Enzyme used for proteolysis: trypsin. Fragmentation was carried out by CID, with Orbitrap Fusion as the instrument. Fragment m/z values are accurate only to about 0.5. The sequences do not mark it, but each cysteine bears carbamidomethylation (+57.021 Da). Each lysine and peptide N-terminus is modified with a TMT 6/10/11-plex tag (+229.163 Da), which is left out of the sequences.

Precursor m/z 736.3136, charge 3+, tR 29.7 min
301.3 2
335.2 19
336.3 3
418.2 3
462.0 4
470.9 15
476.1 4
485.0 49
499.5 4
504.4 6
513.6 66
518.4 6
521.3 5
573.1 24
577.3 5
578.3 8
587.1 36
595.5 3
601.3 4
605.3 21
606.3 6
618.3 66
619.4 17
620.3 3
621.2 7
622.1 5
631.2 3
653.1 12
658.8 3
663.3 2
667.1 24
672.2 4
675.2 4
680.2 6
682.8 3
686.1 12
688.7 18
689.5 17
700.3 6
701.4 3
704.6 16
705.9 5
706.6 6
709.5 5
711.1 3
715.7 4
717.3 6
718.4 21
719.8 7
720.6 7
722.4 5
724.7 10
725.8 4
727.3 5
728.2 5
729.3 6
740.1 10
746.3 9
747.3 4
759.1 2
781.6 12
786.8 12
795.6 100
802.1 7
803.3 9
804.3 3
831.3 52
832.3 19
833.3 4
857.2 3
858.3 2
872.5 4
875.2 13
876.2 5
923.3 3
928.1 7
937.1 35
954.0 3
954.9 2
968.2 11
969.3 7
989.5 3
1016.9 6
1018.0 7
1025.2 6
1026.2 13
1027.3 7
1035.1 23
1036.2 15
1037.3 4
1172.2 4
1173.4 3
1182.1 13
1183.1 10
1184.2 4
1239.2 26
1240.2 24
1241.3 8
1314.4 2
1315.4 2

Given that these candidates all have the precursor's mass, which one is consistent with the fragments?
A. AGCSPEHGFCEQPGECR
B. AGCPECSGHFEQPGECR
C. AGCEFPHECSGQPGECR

Candidate A, AGCSPEHGFCEQPGECR. The b and y ion matches total 27 for A, 13 for B and 13 for C.

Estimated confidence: almost certain, 99%
Ion assignments: 335.2 [y2]; 485.0 [b7^2+]; 513.6 [b8^2+]; 587.1 [b9^2+ or b4-H2O]; 605.3 [b4]; 606.3 [b4 13C]; 618.3 [y5]; 619.4 [y5 13C]; 667.1 [b10^2+]; 688.7 [y11^2+]; 746.3 [y6]; 747.3 [y6 13C]; 786.8 [b12-NH3^2+ or b12-H2O^2+]; 795.6 [b12^2+]; 803.3 [a6]; 831.3 [b6]; 832.3 [b6 13C]; 857.2 [y7-H2O]; 875.2 [y7]; 876.2 [y7 13C]; 937.1 [b15^2+]; 968.2 [b7]; 969.3 [b7 13C]; 1016.9 [b16^2+]; 1035.1 [y8]; 1036.2 [y8 13C]; 1182.1 [y9]; 1183.1 [y9 13C]; 1239.2 [y10]; 1240.2 [y10 13C]